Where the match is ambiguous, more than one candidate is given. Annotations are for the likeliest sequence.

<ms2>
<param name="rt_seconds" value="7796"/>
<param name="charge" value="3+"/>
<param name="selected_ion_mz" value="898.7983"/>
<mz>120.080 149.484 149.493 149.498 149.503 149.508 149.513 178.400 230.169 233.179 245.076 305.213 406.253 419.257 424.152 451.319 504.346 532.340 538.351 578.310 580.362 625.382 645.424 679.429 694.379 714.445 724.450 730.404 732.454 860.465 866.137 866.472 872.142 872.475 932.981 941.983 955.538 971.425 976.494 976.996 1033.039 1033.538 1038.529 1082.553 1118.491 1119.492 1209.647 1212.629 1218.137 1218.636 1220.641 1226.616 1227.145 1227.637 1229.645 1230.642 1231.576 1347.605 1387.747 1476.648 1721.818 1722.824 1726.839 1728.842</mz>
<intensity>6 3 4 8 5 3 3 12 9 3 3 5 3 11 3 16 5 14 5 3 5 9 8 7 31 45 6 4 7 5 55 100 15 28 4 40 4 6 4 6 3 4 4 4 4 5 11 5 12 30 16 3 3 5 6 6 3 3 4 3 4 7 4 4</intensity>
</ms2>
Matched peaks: 120.080 = immonium F, 305.213 = cleaved tag, 419.257 = b1, 451.319 = y1, 504.346 = a2, 532.340 = b2, 580.362 = y2, 645.424 = b3, 679.429 = y3, 694.379 = y8++, 714.445 = b4-H3PO4, 866.137 = precursor-H3PO4+++, 866.472 = precursor-H3PO4+++ iso1, 932.981 = y12-H2O++, 941.983 = y12++, 955.538 = y5, 976.494 = y13-H3PO4++, 976.996 = y13-H3PO4++ iso1, 1033.039 = y14-H3PO4++, 1033.538 = y14-H3PO4++ iso1, 1209.647 = b8-H3PO4, 1387.747 = y8, 1721.818 = b11-H2O, 1722.824 = b11-NH3
Leading candidate: (tmtpro)-NIIS(ph)PPWDFREFEVEK(tmtpro) 99%
PTMs: a TMTpro tag on the N-terminus, phosphorylation on S4 and a TMTpro tag on K16; Mass error: -0.8 ppm; Matched intensity: 60%; Bond coverage: 9 of 15; Species: Homo sapiens; Neutral mass: 2693.373 Da; Order not shown by the fragments: P5-D8, F9-E11, F12-E13

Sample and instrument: Biological source: Homo sapiens. The sample: extract: phosphopeptide enrichment (Fe-NTA). Digestion of the proteins employed trypsin. Instrument used: Orbitrap Fusion Lumos. Fragmentation used: HCD.